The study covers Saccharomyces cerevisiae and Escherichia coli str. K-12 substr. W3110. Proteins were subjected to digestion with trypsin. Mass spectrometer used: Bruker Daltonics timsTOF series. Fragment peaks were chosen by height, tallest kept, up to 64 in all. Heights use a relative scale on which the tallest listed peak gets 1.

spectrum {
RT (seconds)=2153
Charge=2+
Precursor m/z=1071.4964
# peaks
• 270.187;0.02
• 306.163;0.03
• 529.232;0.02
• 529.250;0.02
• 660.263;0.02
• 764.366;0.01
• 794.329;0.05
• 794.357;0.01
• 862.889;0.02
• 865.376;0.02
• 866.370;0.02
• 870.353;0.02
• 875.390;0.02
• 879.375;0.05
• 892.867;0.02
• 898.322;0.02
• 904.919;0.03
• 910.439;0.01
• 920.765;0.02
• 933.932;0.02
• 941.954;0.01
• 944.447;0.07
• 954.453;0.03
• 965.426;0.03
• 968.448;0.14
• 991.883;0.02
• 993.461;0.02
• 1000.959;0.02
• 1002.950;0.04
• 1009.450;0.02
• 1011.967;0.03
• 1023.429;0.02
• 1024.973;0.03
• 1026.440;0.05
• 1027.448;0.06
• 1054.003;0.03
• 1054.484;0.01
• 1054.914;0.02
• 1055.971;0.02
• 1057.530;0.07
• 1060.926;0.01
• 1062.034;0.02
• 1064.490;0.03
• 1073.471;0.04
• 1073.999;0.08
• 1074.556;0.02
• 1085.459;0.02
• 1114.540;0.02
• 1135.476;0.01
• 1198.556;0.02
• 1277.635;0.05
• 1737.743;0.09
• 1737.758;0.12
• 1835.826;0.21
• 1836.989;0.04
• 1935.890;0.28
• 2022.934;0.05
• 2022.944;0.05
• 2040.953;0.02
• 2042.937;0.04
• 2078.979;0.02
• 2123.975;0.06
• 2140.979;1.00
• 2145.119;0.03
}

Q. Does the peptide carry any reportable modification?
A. No reportable modification.

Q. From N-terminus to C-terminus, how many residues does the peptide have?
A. A total of 21 residues.

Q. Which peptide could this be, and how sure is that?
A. AAAEGEMKGVLGYTEDDVVST
Chance of being right: 99%
Alternatives: -

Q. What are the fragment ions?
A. y3 +VST 306.163 | y8 865.376 | y10 +GY 1085.459 | y11 +L 1198.556 | b7 660.263 | b10 +KGV 944.447 | b11 +L 1057.530 | b12 +G 1114.540 | b17 1737.758 | b19 +VV 1935.890 | b19++ 968.448 | b20 +S 2022.934 | b20++ 1011.967 | b20-H2O++ 1002.950

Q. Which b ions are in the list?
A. b7, b10, b11, b12, b17, b19 and b20.

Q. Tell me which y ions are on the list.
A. y3, y8, y10 and y11.